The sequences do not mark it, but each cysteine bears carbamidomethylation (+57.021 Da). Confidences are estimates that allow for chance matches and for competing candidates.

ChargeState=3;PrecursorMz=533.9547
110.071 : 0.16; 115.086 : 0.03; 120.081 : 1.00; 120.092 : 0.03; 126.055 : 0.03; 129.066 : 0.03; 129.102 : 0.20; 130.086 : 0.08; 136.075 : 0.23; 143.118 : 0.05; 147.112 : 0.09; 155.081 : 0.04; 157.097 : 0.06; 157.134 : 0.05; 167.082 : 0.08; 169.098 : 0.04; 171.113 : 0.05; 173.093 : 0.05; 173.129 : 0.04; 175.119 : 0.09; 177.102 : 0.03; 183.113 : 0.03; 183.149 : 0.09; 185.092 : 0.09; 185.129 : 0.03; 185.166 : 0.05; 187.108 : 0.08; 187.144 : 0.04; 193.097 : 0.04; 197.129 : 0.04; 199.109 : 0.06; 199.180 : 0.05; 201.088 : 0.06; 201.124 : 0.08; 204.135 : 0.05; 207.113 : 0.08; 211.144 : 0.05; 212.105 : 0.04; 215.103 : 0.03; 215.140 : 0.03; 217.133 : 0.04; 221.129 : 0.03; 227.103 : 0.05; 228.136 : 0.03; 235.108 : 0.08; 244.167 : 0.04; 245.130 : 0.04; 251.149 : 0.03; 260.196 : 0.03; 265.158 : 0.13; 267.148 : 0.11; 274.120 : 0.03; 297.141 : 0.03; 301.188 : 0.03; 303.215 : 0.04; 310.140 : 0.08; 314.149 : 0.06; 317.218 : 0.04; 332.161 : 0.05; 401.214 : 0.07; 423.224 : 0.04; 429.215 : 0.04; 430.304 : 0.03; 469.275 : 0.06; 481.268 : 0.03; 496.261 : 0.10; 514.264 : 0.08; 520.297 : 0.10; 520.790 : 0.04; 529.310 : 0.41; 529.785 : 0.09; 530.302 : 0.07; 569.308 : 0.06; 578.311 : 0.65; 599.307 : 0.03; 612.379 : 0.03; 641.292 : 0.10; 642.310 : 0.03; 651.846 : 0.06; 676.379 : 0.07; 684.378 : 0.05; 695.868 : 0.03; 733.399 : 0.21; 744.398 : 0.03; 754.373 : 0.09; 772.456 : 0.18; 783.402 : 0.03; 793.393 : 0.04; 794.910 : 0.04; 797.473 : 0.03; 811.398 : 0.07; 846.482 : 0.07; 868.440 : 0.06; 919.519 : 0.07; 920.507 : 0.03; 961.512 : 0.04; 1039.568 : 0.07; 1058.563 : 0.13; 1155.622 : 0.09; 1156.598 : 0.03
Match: IPSFPPDLGFPERK (confident)
Modified residues: none; Chemical formula: C76H114N18O20; Calculated mass: 1598.8457 Da; Precursor mass error: -2.1 ppm; Intensity explained: 60%; Source protein: NADH dehydrogenase [ubiquinone] 1 beta subcomplex subunit 7 (Ndufb7, Q9CR61); Residues: 22-35; Taxon: Mus musculus; Order taken from the database: P11-E12
Ions assigned: y1 at 147.11; y2 at 303.22; y4 at 529.31; y4^2 at 265.16; y5 at 676.38; y6 at 733.40; y7 at 846.48; y8 at 961.51; y9 at 1058.56; y9^2 at 529.79; y10 at 1155.62; y10^2 at 578.31; y11^2 at 651.85; y13^3 at 496.26; b2 at 211.14; b7 at 754.37; y1-H2O at 129.10; y1-NH3 at 130.09; y10-H2O^2 at 569.31; a2 at 183.15; internal LG-CO at 143.12; internal PS-CO at 157.10; internal PS-H2O at 167.08; internal LG at 171.11; internal PS at 185.09; internal PE-CO at 199.11; internal SF-CO at 207.11; internal FP-CO at 217.13; internal PE at 227.10; internal SF at 235.11; internal FP at 245.13; internal PPD at 310.14; internal PSF-H2O at 314.15; internal PSF at 332.16; internal PPDL at 423.22; internal PSFP at 429.22; internal PSFPPD at 641.29; immonium F at 120.08

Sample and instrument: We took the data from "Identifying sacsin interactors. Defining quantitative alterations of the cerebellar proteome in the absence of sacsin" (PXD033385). The study covers Homo sapiens and Mus musculus. The sample: strain: C57BL/6; material: cerebellum; genotype: wild type; extract: whole tissue lysate (8 M urea); method: Orbitrap Exploris 480. Enzyme: trypsin. Fragmentation was done with HCD.